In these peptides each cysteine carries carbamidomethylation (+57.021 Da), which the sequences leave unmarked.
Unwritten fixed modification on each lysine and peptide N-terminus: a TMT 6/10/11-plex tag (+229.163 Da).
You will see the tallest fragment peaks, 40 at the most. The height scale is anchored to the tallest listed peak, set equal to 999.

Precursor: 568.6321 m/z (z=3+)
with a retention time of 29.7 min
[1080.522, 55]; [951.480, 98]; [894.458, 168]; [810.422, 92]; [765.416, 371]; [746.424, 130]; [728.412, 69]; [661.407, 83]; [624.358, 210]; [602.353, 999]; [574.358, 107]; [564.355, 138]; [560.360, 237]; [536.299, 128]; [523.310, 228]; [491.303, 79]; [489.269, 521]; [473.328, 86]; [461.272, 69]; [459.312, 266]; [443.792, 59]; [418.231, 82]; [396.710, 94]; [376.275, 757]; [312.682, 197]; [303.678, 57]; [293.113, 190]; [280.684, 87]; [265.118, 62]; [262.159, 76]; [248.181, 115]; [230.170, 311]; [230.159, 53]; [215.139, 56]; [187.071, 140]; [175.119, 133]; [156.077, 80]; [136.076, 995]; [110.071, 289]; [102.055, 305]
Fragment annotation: 376.275 -> y1; 523.310 -> y2; 262.159 -> y2++; 624.358 -> y3; 312.682 -> y3++; 810.422 -> y5; 418.231 -> b2; 489.269 -> b3; 602.353 -> b4; 765.416 -> b5; 894.458 -> b6; 951.480 -> b7; 1080.522 -> b8; 459.312 -> y2-CH4SO; 230.159 -> y2-CH4SO++; 560.360 -> y3-CH4SO; 280.684 -> y3-CH4SO++; 303.678 -> y3-H2O++; 746.424 -> y5-CH4SO; 396.710 -> y5-H2O++; 461.272 -> a3; 574.358 -> a4; 187.071 -> int(EG); 265.118 -> int(YE-CO); 293.113 -> int(YE); 102.055 -> immonium E; 136.076 -> immonium Y; 230.170 -> intact tag
Candidate: GMAIYEGETM[Oxidation]K
Certainty: very strong
Formula: C68[13C]8H124N14[15N]2O23S2 | Monoisotopic mass: 1702.8676 Da | Precursor mass error: +4.0 ppm | Matched intensity: 84% | Bonds covered: 9 of 10 | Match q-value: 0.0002

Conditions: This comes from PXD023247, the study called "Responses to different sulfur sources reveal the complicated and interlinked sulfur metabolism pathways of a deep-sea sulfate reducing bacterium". Organism(s): Oceanidesulfovibrio marinus. Recorded for this sample: run type: fraction series; strain: CS1; material: cells. Digestion: trypsin. Fragment spectra were generated by HCD and measured on Q Exactive Plus.